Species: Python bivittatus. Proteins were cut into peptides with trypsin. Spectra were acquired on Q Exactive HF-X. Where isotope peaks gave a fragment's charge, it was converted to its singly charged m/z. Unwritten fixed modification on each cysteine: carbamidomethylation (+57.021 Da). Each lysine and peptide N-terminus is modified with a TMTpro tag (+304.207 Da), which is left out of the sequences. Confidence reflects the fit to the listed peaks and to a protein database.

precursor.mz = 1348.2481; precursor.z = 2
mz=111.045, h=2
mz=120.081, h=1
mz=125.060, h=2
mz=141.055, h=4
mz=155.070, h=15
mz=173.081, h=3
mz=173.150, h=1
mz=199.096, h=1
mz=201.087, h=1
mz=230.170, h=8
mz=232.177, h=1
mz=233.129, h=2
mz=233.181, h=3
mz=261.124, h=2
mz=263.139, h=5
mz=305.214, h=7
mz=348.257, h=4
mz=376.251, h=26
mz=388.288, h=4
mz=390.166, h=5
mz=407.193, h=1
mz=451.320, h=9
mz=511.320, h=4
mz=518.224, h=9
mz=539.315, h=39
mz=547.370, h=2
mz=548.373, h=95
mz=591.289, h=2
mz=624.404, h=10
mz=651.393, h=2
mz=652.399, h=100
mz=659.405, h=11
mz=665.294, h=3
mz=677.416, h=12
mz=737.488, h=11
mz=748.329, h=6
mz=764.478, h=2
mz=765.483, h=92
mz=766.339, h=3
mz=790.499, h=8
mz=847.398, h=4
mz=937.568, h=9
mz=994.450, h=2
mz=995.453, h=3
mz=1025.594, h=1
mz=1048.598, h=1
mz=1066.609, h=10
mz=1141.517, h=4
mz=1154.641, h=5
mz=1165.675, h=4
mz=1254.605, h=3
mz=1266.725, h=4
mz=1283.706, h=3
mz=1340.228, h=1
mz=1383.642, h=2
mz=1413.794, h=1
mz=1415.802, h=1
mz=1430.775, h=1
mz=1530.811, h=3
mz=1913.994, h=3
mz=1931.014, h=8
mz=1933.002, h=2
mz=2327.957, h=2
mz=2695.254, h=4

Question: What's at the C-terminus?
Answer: K, that is, lysine.

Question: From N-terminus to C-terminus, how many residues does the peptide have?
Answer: Peptide length = 17 residues.

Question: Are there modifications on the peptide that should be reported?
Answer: Nope.

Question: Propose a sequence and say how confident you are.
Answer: AYLIPYEQFTVEFLEPK
Assignment confidence: 99%

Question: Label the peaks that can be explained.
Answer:
ion	m/z
immonium F	120.081
int(PY-CO)	233.129
int(PY)	261.124
intact tag	305.214
a1+	348.257
b1+	376.251
int(PYE)	390.166
y1+	451.320
a2+	511.320
int(PYEQ)	518.224
b2+	539.315
y2+	548.373
a3+	624.404
b3+	652.399
y3-H2O+	659.405
int(PYEQF)	665.294
y3+	677.416
a4+	737.488
b4+	765.483
int(PYEQFT)	766.339
y4+	790.499
y5+	937.568
b6+	1025.594
y6-H2O+	1048.598
y6+	1066.609
b7+	1154.641
y7+	1165.675
y8+	1266.725
y9+	1413.794
b10+	1530.811
y13-NH3+	1913.994
y13+	1931.014